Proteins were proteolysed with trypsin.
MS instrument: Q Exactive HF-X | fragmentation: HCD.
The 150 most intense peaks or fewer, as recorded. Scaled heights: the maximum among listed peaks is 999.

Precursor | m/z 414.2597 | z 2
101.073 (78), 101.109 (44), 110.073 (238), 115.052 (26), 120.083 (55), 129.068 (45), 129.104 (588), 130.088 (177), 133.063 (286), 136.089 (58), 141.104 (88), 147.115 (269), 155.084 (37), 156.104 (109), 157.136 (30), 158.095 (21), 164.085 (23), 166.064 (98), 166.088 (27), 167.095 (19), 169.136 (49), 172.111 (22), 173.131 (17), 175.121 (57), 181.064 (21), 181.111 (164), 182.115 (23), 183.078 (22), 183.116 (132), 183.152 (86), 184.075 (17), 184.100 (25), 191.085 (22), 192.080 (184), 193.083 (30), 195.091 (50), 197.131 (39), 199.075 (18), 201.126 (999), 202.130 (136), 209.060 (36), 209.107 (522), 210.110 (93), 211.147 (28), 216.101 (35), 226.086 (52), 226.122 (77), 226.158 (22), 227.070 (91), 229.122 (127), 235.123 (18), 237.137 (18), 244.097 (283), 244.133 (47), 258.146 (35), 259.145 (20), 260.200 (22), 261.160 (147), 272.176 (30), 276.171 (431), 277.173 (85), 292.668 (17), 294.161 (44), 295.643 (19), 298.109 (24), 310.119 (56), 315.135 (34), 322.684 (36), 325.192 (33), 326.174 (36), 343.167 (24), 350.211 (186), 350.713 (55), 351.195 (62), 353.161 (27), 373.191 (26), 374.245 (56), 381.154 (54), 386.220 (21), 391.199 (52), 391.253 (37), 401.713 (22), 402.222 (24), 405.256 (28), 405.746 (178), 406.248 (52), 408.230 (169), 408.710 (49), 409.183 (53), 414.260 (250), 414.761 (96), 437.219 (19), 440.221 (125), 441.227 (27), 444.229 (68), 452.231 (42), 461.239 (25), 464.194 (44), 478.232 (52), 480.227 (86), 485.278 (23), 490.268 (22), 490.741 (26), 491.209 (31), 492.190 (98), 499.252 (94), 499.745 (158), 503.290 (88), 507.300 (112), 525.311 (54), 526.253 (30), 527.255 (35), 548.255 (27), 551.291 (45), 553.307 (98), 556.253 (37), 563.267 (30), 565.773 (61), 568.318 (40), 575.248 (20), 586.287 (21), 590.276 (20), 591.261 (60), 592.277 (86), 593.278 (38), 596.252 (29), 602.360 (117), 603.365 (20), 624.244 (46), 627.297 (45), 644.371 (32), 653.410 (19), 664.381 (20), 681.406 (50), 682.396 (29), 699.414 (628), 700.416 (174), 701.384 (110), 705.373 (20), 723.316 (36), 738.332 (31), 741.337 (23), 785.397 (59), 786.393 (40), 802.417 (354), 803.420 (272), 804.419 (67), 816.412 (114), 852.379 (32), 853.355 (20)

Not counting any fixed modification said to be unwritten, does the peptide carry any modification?
Negative.

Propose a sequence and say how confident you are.
KPVENIK (confident, 99%)

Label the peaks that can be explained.
147.12: y1 | 260.20: y2 | 374.25: y3 | 503.29: y4 | 602.36: y5 | 699.41: y6 | 350.21: y6++ | 226.16: b2 | 568.32: b5 | 681.41: b6 | 129.10: y1-H2O | 130.09: y1-NH3 | 485.28: y4-H2O | 551.29: b5-NH3 | 664.38: b6-NH3 | 101.11: a1 | 653.41: a6 | 405.26: p-H2O++ | 405.75: p-NH3++ | 414.26: p++ | 350.71: y6++ M+1 | 406.25: p-NH3++ M+1 | 414.76: p++ M+1 | 603.37: y5 M+1 | 700.42: y6 M+1

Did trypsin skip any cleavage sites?
It has none.

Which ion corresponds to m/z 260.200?
The ion observed at m/z 260.200 is y2. It represents the last 2 residues (IK), charge 1+.

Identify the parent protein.
Ribonuclease J (rnjB, A0A1D2KR52, Brochothrix thermosphacta), residues 4 to 10.

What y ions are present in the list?
y1, y2, y3, y4, y5 and y6.